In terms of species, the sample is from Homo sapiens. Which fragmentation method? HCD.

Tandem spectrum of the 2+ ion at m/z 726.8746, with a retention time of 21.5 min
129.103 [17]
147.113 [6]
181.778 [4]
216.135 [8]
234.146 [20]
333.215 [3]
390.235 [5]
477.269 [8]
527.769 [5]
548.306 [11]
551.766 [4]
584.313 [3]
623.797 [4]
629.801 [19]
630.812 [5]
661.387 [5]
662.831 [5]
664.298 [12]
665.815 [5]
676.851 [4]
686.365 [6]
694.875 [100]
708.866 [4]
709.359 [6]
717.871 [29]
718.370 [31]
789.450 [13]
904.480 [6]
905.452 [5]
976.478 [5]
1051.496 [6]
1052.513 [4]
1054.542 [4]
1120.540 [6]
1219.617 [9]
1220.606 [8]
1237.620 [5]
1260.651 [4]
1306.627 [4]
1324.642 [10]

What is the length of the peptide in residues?
15 residues.

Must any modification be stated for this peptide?
Yes - oxidation on M5.

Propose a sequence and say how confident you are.
* KSSVM[+15.9949]DGAIASGVSK - 0.99

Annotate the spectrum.
parent-CH4SO++	694.875
parent-NH3++	718.370
parent-H2O++	717.871
y2	234.146
y1-H2O	129.103
y9	789.450
b6	664.298
y6	548.306
y14	1324.642
b13	1219.617
b2	216.135
y13-NH3	1220.606
y5	477.269
b12	1120.540
y11	1051.496
y10	904.480
y1	147.113
b9	905.452
y13	1237.620
y14++	662.831
b10	976.478
y4	390.235
y7	661.387
y14-CH4SO	1260.651
b14	1306.627
b12-H2O++	551.766
y3	333.215

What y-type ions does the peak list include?
y1, y2, y3, y4, y5, y6, y7, y9, y10, y11, y13 and y14.

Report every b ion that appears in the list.
b2, b6, b9, b10, b12, b13 and b14.

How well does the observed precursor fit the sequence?
The calculated m/z equals 726.8718; accordingly, the error equals +3.9 ppm.

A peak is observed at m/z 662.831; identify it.
The peak at m/z 662.831 belongs to y14++, i.e. the last 14 residues (SSVMDGAIASGVSK), charge 2+.